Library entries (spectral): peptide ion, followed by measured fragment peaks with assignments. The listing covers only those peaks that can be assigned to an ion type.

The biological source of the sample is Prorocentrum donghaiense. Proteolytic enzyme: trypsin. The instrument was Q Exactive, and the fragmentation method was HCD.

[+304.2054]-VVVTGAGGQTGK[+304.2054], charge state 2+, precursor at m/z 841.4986
101.07	2	Q immonium
305.21	26	whole tag
376.28	19	a1+
404.28	100	b1+
451.31	6	y1+
475.35	11	a2+
503.35	50	b2+
508.34	15	y2+
602.41	19	b3+
609.39	6	y3+
760.47	3	b5+
831.53	4	b6+
851.48	11	y6+
888.54	4	b7+
945.56	4	b8+
979.54	12	y8+
1073.62	5	b9+
1080.58	13	y9+
1179.66	6	y10+
1278.71	12	y11+
ID confidence: 0.90

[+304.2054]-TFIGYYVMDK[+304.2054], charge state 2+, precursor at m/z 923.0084
136.08	52	Y immonium
305.21	33	whole tag
406.26	49	b1+
451.32	100	y1+
525.33	25	a2+
535.31	27	b2-H2O+
553.33	55	b2+
566.34	19	y2+
638.41	16	a3+
666.41	35	b3+
697.38	21	y3+
723.43	30	b4+
796.45	9	y4+
858.50	15	a5+
886.49	33	b5+
1049.56	29	b6+
1148.62	15	b7+
1179.59	18	y7+
1394.69	15	b9+
ID confidence: 0.99

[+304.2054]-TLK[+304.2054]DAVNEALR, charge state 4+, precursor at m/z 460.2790
102.06	12	E immonium
158.09	14	y1-NH3+
175.12	62	y1+
271.18	12	y2-NH3+
288.20	16	y2+
305.21	46	whole tag
315.13	16	int(NEA)
359.24	35	y3+
406.26	39	b1+
476.32	24	b3++
488.28	25	y4+
533.84	100	b4++
569.36	37	b5++
585.30	23	y5-NH3+
602.32	94	y5+
701.39	21	y6+
ID confidence: 0.99

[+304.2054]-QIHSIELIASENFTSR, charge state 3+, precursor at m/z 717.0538
101.07	7	Q immonium
102.06	6	E immonium
110.07	100	H immonium
173.13	12	int(SI-CO)
175.12	21	y1+
201.12	10	int(SI)
207.09	5	int(HS-H2O)
225.10	5	int(HS)
243.13	7	int(IE)
305.21	14	whole tag
342.21	51	b3++
376.72	50	b4-H2O++
385.73	86	b4++
405.28	6	a1+
433.27	74	b1+
442.27	15	b5++
497.78	12	b6-H2O++
506.79	96	b6++
518.36	11	a2+
546.35	47	b2+
563.33	16	b7++
624.31	16	y5+
655.41	6	a3+
683.41	12	b3+
770.44	5	b4+
840.38	29	y7+
911.42	55	y8+
1012.57	9	b6+
1024.50	30	y9+
1137.59	16	y10+
1266.64	17	y11+
1466.74	6	y13+
ID confidence: 0.99

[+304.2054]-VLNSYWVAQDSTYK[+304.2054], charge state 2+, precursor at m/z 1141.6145
136.08	12	Y immonium
159.09	11	W immonium
200.10	4	int(AQ)
305.21	32	whole tag
376.28	18	a1+
404.28	100	b1+
451.31	40	y1+
489.36	3	a2+
517.36	23	b2+
614.38	14	y2+
631.40	21	b3+
690.44	4	a4+
700.43	9	b4-H2O+
715.43	5	y3+
718.44	19	b4+
802.46	22	y4+
853.50	8	a5+
863.49	9	b5-H2O+
881.50	25	b5+
917.48	10	y5+
1045.53	8	y6+
1067.58	20	b6+
1116.58	14	y7+
1133.11	3	precursor-NH3++
1166.65	22	b7+
1215.64	8	y8+
1237.69	8	b8+
1401.74	5	y9+
1480.75	3	b10+
1481.76	4	b10+ M+1
1651.83	4	y11+
ID confidence: 0.99